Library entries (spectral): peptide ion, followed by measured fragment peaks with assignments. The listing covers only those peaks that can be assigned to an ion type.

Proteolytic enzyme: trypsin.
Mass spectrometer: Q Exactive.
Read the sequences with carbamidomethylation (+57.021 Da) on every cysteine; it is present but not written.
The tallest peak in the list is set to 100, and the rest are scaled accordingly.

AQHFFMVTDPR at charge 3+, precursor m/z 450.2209
157.108 1 y1-18
158.092 4 y1-17
173.128 4 VT-28 internal
175.119 25 y1
183.076 1 b2-17
201.124 3 VT internal
254.160 3 y2-18
255.145 6 y2-17
257.139 4 HF-28 internal
267.149 2 FF-28 internal
272.171 100 y2
285.134 7 HF internal
295.145 1 FF internal
319.151 5 b3-18
337.161 12 b3
413.191 2 QHF internal
432.202 3 HFF internal
456.236 4 a4
484.229 9 b4
488.247 3 y4
587.309 2 y5
603.301 8 a5
631.299 10 b5
762.337 5 b6
Confidence in the match: 0.99

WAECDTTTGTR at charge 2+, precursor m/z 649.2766
175.119 24 y1
230.129 40 a2
258.124 20 b2
316.160 5 y3-17
333.188 22 y3
387.170 7 b3
417.213 6 y4-17
434.235 26 y4
535.284 23 y5
636.328 60 y6
751.359 71 y7
911.385 66 y8
1022.423 23 y9-18
1040.427 100 y9
1111.467 79 y10
Confidence in the match: 0.99

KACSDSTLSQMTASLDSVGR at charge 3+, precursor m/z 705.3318
155.081 7 TA-18 internal
173.091 8 TA internal
173.128 7 LS-28 internal
175.119 28 y1
183.113 6 b2-17
187.144 43 TL-28 internal
197.128 9 TL-18 internal
201.123 20 LS internal
215.139 22 TL internal
216.099 9 SQ internal
232.140 9 y2
360.169 5 b3
418.240 79 y4
423.201 7 b8-18^2
430.176 7 b4-17
533.268 43 y5
646.348 22 y6
732.298 25 b7-18
733.385 100 y7
750.307 48 b7
786.406 11 y8-18
804.422 63 y8
863.397 15 b8
905.470 78 y9
932.430 10 b9-18
1036.513 30 y10
1078.490 16 b10
Confidence in the match: 0.99

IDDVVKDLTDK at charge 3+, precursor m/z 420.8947
201.123 35 a2
229.118 23 b2
244.128 32 y2-18
262.139 42 y2
330.130 45 DDV internal
330.165 9 DLT internal
343.197 9 VKD internal
357.213 14 KDL internal
363.187 53 y3
458.261 10 y4-18
476.268 31 y4
573.285 46 y5-18
591.297 88 y5
701.383 12 y6-18
719.389 100 y6
818.461 91 y7
Confidence in the match: 0.99

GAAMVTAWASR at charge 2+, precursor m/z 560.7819
155.081 15 TA-18 internal
158.091 4 y1-17
159.076 2 AS internal
173.092 1 TA internal
173.129 1 VT-28 internal
175.090 4 AM-28 internal
175.119 10 y1
183.113 4 VT-18 internal
200.103 38 b3
201.124 3 VT internal
203.085 4 AM internal
245.124 5 y2-17
258.123 5 AW internal
262.151 5 y2
316.161 4 y3-17
331.143 4 b4
333.188 6 y3
359.172 5 TAW internal
412.197 2 b5-18
430.206 4 TAWA internal
502.240 5 y4-17
519.268 19 y4
573.279 2 y5-17
590.304 25 y5
673.347 3 y6-18
674.330 3 y6-17
691.352 100 y6
772.411 7 y7-18
790.419 73 y7
903.451 1 y8-18
921.459 22 y8
974.486 1 y9-18
992.488 8 y9
Confidence in the match: 0.99